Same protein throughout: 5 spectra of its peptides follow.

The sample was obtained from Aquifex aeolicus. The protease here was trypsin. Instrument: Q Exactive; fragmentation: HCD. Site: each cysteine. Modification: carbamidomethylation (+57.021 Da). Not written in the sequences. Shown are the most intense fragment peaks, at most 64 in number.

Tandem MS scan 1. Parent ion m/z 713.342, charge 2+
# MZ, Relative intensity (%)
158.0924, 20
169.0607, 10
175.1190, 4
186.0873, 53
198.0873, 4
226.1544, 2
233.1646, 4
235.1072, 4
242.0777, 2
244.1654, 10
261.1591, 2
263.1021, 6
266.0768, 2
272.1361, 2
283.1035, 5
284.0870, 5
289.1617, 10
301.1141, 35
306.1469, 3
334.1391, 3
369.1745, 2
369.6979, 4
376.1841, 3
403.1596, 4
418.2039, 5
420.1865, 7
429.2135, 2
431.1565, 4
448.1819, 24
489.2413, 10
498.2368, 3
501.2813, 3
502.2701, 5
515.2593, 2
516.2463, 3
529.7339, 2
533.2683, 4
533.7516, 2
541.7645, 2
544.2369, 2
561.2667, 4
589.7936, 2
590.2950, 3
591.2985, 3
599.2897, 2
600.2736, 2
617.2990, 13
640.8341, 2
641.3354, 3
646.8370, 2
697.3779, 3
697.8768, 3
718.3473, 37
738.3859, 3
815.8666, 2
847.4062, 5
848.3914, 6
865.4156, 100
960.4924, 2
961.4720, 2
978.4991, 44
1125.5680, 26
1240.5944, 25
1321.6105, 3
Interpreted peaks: y1 +R (175.1190), y2 +N (289.1617), y3 +E (418.2039), y4 +A (489.2413), y5 +Q (617.2990), y6 +T (718.3473), y7 +F (865.4156), y8 +I (978.4991), y9 +F (1125.5680), y10 +D (1240.5944), b2 +NA (186.0873), b3 +D (301.1141), b4 +F (448.1819), b5 +I (561.2667), y2-NH3 (272.1361), y5-H2O (599.2897), y5-NH3 (600.2736), y7-H2O (847.4062), y7-NH3 (848.3914), y8-H2O (960.4924), y8-NH3 (961.4720), b2-NH3 (169.0607), b3-H2O (283.1035), b3-NH3 (284.0870), b4-NH3 (431.1565), b5-NH3 (544.2369), a2 (158.0924), a4 (420.1865), a5 (533.2683), int. FI-CO (233.1646), int. DF-CO (235.1072), int. FI (261.1591), int. DF (263.1021), int. ADF (334.1391), int. DFI (376.1841)
Best match: NADFIFTQAENR
Probability: 99%
Other possibilities: -

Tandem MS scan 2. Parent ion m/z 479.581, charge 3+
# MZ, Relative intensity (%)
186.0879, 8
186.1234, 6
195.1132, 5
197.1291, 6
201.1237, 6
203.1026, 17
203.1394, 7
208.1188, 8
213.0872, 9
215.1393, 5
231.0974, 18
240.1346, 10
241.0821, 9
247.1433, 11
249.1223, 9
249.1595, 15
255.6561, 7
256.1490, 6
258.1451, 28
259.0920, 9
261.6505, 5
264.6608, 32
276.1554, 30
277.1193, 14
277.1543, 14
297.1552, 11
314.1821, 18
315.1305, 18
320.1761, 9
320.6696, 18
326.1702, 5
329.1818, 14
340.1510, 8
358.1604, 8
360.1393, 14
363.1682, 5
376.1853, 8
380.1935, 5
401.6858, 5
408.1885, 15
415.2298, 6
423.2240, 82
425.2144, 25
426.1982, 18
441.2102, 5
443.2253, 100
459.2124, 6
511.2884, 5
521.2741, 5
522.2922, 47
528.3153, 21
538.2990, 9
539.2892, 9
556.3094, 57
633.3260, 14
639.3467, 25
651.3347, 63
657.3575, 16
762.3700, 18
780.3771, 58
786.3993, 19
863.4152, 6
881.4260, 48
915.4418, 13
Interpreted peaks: y2 +EK (276.1554), y3 +F (423.2240), y4 +V (522.2922), y4++ (261.6505), y5 +E (651.3347), y5++ (326.1702), y6 +E (780.3771), y7 +T (881.4260), b2 +KG (186.1234), b3 +Q (314.1821), b4 +E (443.2253), b5 +I (556.3094), b6 +T (657.3575), b6++ (329.1818), b7 +E (786.3993), b8 +E (915.4418), y2-H2O (258.1451), y5-H2O (633.3260), y6-H2O (762.3700), y7-H2O (863.4152), b3-NH3 (297.1552), b4-H2O (425.2144), b4-NH3 (426.1982), b5-H2O (538.2990), b6-H2O (639.3467), b6-H2O++ (320.1761), b6-NH3++ (320.6696), a4 (415.2298), a5 (528.3153), int. GQ (186.0879), int. IT-H2O (197.1291), int. TE-CO (203.1026), int. TE-H2O (213.0872), int. IT (215.1393), int. TE (231.0974), int. EE-H2O (241.0821), int. VF (247.1433), int. FE-CO (249.1223), int. EE (259.0920), int. FE (277.1193), int. GQE (315.1305), int. EEV-H2O (340.1510), int. EEV (358.1604), int. TEE (360.1393), int. EVF (376.1853)
Best match: KGQEITEEVFEK
Probability: 99%
Other possibilities: -

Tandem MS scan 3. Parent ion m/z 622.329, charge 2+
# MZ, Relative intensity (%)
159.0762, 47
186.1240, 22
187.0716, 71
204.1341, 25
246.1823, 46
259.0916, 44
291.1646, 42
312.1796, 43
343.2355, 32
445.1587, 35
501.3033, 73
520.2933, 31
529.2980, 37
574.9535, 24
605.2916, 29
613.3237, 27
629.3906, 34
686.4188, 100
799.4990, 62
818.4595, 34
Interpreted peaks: y2 +GK (204.1341), y3 +S (291.1646), y5 +PL (501.3033), y6 +K (629.3906), y7 +G (686.4188), y8 +L (799.4990), y10++ +EE (529.2980), b2 +GE (187.0716), b4 +EE (445.1587), y2-H2O (186.1240), y10-H2O++ (520.2933), a2 (159.0762), p-H2O++ (613.3237), int. EE (259.0916)
Best match: GEEELGKPLSGK
Probability: 99%
Other possibilities: -

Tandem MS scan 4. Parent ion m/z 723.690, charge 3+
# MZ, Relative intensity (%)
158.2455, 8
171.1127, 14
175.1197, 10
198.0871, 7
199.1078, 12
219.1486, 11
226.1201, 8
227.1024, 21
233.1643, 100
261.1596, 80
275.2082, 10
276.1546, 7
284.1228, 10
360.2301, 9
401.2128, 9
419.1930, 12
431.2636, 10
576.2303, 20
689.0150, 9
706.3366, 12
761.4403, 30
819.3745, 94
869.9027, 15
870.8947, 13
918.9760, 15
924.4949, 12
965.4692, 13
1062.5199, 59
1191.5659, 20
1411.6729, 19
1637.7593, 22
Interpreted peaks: y2 +KK (275.2082), y7 (965.4692), y8 +P (1062.5199), y9 +E (1191.5659), y11 +GY (1411.6729), y11++ (706.3366), y13 +PE (1637.7593), y13++ (819.3745), y14++ +T (869.9027), b2 +LF (261.1596), b3 +V (360.2301), b4 +A (431.2636), a2 (233.1643), int. VA (171.1127), int. TP (199.1078), int. PE (227.1024), int. PEG (284.1228), int. PEGYE (576.2303)
Best match: LFVATPEGYEPNSYYYKK
Probability: 99%
Other possibilities: -

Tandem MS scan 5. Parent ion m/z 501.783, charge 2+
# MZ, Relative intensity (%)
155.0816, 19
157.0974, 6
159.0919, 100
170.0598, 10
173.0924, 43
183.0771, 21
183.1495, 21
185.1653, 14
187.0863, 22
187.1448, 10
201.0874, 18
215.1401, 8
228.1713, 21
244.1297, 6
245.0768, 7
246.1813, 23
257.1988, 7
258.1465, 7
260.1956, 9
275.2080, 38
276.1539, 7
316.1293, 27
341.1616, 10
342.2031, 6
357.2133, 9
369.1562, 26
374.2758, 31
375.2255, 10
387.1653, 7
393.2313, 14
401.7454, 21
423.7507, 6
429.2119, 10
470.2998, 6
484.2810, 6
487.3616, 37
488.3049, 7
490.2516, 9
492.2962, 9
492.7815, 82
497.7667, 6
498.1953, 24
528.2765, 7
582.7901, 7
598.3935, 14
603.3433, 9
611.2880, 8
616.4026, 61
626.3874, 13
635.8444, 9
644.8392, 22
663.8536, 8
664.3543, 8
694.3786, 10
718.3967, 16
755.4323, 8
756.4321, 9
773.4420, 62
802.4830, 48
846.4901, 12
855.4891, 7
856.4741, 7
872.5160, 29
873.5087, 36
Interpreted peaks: y2 +KK (275.2080), y3 +V (374.2758), y4 +I (487.3616), y5 +E (616.4026), y6 +W (802.4830), y6++ (401.7454), b2 +EA (201.0874), b3 +W (387.1653), y2-H2O (257.1988), y5-H2O (598.3935), y6-NH3++ (393.2313), b2-H2O (183.0771), b3-H2O (369.1562), b4-H2O (498.1953), b5-H2O (611.2880), a2 (173.0924), p-H2O++ (492.7815), int. WE (316.1293), int. EIV (342.2031), int. WEI (429.2119), int. EIVK (470.2998), W immonium (159.0919)
Best match: EAWEIVKK
Probability: 99%
Other possibilities: -
Looks chimeric with: KVGLIDEVK, charge 2, m/z 500.81; its peaks: b2 (228.1713), y2 (246.1813), y3 (375.2255), y4 (490.2516), b6 (626.3874), b7 (755.4323), y7 (773.4420)

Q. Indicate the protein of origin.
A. Ornithine carbamoyltransferase (argF, O67607).

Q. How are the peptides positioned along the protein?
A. EAWEIVKK (15-22), GEEELGKPLSGK (29-40), LFVATPEGYEPNSYYYKK (176-193), KGQEITEEVFEK (266-277), NADFIFTQAENR (278-289).

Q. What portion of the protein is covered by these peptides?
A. Covered residues: 62/306 (20%).